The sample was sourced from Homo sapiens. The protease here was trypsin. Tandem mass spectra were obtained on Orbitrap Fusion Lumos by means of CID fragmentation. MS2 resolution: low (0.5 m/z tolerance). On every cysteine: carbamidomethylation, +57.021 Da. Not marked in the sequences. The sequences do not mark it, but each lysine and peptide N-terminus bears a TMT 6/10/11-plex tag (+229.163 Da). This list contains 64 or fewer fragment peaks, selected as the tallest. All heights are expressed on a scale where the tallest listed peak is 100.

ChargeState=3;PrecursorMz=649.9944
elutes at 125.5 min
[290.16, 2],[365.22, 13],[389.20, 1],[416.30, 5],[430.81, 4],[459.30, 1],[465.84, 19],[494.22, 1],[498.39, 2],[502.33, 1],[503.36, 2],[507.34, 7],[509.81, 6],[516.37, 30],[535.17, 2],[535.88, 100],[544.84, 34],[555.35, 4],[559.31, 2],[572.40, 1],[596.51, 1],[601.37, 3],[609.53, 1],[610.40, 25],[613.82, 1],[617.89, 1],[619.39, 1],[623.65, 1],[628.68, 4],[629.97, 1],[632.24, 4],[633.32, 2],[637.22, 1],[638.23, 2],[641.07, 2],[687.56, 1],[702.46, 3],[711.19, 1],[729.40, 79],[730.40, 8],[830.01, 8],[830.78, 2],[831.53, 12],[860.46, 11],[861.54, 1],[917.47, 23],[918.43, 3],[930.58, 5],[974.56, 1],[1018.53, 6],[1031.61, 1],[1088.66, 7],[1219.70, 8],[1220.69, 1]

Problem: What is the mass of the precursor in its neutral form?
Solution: From (m/z − 1.00728) × 3 we get 1946.961 Da.

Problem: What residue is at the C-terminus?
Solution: Arginine [R].

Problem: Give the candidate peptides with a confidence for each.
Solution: EPVFEVTGMPENVDR, 0.99

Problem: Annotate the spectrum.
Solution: y2+ at 290.16; y5+ at 632.24; y6+ at 729.40; y6++ at 365.22; y7+ at 860.46; y7++ at 430.81; y8+ at 917.47; y9+ at 1018.53; y9++ at 509.81; y10++ at 559.31; b3+ at 555.35; b4+ at 702.46; b5+ at 831.53; b5++ at 416.30; b6+ at 930.58; b6++ at 465.84; b7+ at 1031.61; b7++ at 516.37; b8+ at 1088.66; b8++ at 544.84; b9+ at 1219.70; b9++ at 610.40; b13++ at 830.01; b7-H2O++ at 507.34; b8-H2O++ at 535.88; b9-H2O++ at 601.37; y5+ isotope at 633.32; y6+ isotope at 730.40; y7+ isotope at 861.54; y8+ isotope at 918.43; b9+ isotope at 1220.69